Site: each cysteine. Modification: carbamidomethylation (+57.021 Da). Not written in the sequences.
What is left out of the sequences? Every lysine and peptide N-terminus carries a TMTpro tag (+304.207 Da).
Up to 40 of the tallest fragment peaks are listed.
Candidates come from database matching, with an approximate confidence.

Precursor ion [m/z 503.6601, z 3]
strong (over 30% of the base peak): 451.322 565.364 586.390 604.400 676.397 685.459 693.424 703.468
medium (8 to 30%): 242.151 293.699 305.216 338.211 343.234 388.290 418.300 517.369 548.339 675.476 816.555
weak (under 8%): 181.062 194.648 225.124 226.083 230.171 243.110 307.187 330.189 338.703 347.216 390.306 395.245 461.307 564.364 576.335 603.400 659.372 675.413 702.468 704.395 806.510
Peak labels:
internal LQ	242.151
internal QN	243.110
intact tag	305.216
y3-NH3++	338.703
y3++	347.216
a1+	390.306
y4-NH3++	395.245
b1+	418.300
y1+	451.322
b2+	517.369
y2-NH3+	548.339
y2+	565.364
b3-H2O+	586.390
b3+	604.400
y3-H2O+	675.413
a4+	675.476
y3-NH3+	676.397
b4-H2O+	685.459
y3+	693.424
b4+	703.468
y4+	806.510
b5+	816.555
Match: LVSVLQNK [99%]
Molecular formula: C56[13C]14H123N13[15N]4O18 | Calculated mass: 1507.9583 Da | Matched intensity: 85% | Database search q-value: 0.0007 | Source protein: Alanine--tRNA ligase, cytoplasmic (Aars1, Q8BGQ7) | Species: Mus musculus | Neutral mass: 1507.958 Da

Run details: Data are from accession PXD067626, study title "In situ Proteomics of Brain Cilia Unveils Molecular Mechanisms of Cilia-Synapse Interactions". Origin (species): Mus musculus. Experimental condition: extract: streptavidin-enriched biotinylated proteins; fraction: fraction 11. The peptides result from digestion with trypsin. MS2 fragmentation method: HCD.